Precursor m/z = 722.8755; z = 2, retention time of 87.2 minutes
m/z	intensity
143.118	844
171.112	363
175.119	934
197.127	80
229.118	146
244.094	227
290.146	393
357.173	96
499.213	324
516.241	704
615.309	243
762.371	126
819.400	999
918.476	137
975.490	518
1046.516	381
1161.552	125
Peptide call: GILDAGVGFVPEDR (confidence 0.85)
Error: +0.5 ppm | Precursor neutral mass: 1443.736 Da
Peaks accounted for:
a2 143.12
b2 171.11
y1 175.12
internal VP 197.13
internal LD 229.12
internal DAG 244.09
y2 290.15
y4-NH3 499.21
y4 516.24
y5 615.31
y6 762.37
y7 819.40
y8 918.48
y9 975.49
y10 1046.52
y11 1161.55

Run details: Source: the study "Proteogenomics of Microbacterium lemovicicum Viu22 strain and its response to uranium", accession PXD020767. The analysed material came from Microbacterium sp. LEw-1055. Digest: trypsin. What were the spectra measured on? Q Exactive HF.